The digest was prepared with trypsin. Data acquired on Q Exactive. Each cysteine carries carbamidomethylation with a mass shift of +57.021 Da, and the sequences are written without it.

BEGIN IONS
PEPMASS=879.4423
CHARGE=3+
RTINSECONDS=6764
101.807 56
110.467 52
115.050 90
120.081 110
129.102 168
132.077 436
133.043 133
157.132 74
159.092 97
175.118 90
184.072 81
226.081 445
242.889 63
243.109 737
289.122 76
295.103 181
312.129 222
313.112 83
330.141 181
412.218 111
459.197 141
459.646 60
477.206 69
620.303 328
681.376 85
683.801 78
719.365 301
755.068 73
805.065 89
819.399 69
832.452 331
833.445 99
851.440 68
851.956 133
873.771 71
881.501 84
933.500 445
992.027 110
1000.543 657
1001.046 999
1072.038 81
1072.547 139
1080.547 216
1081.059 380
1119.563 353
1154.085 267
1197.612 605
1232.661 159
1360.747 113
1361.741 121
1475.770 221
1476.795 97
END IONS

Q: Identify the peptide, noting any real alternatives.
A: NQSFCPTVNLDKLWTLVSEQTR
Conf.: firm, 99%

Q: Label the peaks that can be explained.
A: 175.118 = y1; 620.303 = y5; 719.365 = y6; 832.452 = y7; 933.500 = y8; 1119.563 = y9; 1232.661 = y10; 1360.747 = y11; 1475.770 = y12; 851.956 = y14^2; 1000.543 = y17^2; 1080.547 = y18^2; 1154.085 = y19^2; 1197.612 = y20^2; 243.109 = b2; 330.141 = b3; 477.206 = b4; 992.027 = y17-NH3^2; 1072.038 = y18-NH3^2; 226.081 = b2-NH3; 312.129 = b3-H2O; 313.112 = b3-NH3; 459.197 = b4-H2O; 873.771 = parent-NH3^3; 412.218 = PTVN internal; 120.081 = imm(F); 133.043 = imm(C(cam)); 159.092 = imm(W); 1001.046 = y17^2 isotope; 1072.547 = y18-NH3^2 isotope; 1361.741 = y11 isotope

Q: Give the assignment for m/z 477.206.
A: At m/z 477.206 the ion is b4, which denotes the first 4 residues (NQSF), charge 1+.

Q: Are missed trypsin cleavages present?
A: After K12; 1 in total.